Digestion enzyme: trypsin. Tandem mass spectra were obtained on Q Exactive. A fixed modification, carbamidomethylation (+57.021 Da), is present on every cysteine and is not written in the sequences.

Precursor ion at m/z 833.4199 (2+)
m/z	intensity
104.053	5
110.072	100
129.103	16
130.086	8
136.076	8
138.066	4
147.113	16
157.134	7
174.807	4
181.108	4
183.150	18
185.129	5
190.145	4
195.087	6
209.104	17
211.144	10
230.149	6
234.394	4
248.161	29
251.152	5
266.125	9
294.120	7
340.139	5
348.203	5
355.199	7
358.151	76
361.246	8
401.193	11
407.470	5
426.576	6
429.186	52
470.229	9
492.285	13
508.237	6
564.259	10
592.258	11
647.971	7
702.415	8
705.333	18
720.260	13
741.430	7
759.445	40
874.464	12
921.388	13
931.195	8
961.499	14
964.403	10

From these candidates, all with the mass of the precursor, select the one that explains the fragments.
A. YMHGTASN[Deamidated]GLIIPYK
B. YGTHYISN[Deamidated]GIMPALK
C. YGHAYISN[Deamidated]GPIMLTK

C, namely YGHAYISN[Deamidated]GPIMLTK. Per candidate, the matched b and y ions number 1 for A, 1 for B and 13 for C.

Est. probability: 99%
What each peak is: 104.053 imm M; 110.072 imm H; 129.103 y1-H2O+; 130.086 y1-NH3+; 136.076 imm Y; 147.113 y1+; 181.108 HA-CO internal; 183.150 PI-CO internal; 195.087 GH internal; 209.104 HA internal; 211.144 PI internal; 230.149 y2-H2O+; 248.161 y2+; 266.125 GHA internal; 340.139 b3-H2O+; 358.151 b3+; 361.246 y3+; 401.193 a4+; 429.186 b4+; 492.285 y4+; 564.259 a5+; 592.258 b5+; 702.415 y6+; 705.333 b6+; 741.430 y7-H2O+; 759.445 y7+; 874.464 y8+; 961.499 y9+; 964.403 b9+